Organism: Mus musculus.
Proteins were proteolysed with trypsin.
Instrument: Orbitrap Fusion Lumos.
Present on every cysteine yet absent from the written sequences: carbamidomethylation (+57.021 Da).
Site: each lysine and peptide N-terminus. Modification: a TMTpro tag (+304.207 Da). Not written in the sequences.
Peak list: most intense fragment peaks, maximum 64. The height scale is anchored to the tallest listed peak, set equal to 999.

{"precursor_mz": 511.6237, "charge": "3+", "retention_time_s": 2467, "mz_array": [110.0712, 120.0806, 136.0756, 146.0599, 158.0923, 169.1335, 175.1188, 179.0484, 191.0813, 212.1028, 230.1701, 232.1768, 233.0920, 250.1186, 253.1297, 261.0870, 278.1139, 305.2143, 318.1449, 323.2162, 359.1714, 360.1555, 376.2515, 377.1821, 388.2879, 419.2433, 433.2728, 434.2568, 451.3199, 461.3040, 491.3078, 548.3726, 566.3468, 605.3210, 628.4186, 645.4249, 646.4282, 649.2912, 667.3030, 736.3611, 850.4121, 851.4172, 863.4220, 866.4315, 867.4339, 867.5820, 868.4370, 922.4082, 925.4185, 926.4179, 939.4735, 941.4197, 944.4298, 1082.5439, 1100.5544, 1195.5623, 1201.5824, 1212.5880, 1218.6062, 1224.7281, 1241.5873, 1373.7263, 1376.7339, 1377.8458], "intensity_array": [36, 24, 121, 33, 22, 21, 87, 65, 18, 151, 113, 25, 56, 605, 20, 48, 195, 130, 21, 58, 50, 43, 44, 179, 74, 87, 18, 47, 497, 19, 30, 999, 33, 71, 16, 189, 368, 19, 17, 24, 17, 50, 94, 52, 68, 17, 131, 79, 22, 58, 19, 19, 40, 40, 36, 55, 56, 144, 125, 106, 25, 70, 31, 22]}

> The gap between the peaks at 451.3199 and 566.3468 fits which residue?
gap=115.0269; residue=aspartate (D); residue mass=115.0269

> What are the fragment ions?
| m/z | ion |
|---|---|
| 451.3199 | y1 |
| 566.3468 | y2 |
| 434.2568 | b1 |
| 1082.5439 | b6 |
| 851.4172 | b4-NH3 |
| 136.0756 | imm(Y) |
| 305.2143 | whole tag |

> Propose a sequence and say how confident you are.
EYRDVDK [fairly high]

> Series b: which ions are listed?
b1 and b6.

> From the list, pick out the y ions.
y1 and y2.

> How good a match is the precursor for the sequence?
The error is +0.1 ppm, given a calculated m/z of 511.6237.

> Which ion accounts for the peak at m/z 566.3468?
Peak at m/z 566.3468, assigned y2: the last 2 residues (DK), charge 1+.